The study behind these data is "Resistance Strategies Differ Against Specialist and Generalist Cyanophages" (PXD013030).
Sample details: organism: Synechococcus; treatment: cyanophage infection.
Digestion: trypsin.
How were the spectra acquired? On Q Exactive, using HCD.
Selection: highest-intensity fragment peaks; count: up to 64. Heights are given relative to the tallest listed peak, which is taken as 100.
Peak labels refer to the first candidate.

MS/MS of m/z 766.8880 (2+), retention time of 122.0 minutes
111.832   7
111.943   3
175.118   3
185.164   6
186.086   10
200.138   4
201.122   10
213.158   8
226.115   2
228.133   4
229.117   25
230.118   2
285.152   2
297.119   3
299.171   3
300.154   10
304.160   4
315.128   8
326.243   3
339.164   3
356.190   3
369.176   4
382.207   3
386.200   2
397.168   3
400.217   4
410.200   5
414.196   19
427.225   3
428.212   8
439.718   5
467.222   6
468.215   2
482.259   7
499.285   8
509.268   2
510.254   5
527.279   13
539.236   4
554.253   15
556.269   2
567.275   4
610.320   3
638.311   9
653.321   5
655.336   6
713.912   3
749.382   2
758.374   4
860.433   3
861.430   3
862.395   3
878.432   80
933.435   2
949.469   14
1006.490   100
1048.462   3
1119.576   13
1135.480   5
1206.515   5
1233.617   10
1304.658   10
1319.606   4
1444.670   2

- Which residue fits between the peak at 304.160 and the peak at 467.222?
  The match is tyrosine (Y): gap 163.062, residue mass 163.063.

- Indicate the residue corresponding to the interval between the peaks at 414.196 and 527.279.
  The residue mass of leucine or isoleucine (L/I) is 113.084, which matches the gap of 113.083.

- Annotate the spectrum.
  - 304.160: y2 +RE
- 467.222: y3 +Y
- 554.253: y4 +S
- 653.321: y5 +V
- 878.432: y7 +PQ
- 439.718: y7^2
- 949.469: y8 +A
- 1006.490: y9 +G
- 1119.576: y10 +I
- 1233.617: y11 +N
- 1304.658: y12 +A
- 229.117: b2 +VE
- 300.154: b3 +A
- 414.196: b4 +N
- 527.279: b5 +I
- 655.336: b7 +GA
- 397.168: b4-17
- 509.268: b5-18
- 510.254: b5-17
- 567.275: b6-17
- 638.311: b7-17
- 201.122: a2
- 386.200: a4
- 499.285: a5
- 758.374: precursor-17^2
- 186.086: int(AN)
- 200.138: int(NI-28)
- 226.115: int(PQ)
- 228.133: int(NI)
- 285.152: int(NIG)
- 297.119: int(EAN-18)
- 299.171: int(ANI)
- 315.128: int(EAN)
- 356.190: int(ANIG)
- 428.212: int(EANI)

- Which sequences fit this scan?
  VEANIGAPQVSYRE (very high, 99%)

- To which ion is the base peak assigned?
  m/z: 1006.490 | Ion: y9 | Description: the last 9 residues (GAPQVSYRE), charge 1+

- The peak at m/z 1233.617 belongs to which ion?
  The annotation at m/z 1233.617 is y11, which stands for the last 11 residues (NIGAPQVSYRE), charge 1+.

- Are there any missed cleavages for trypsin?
  The number of missed sites is 1: after R13.

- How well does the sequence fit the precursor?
  Taking 766.8888 as the calculated m/z, the error equals -1.1 ppm.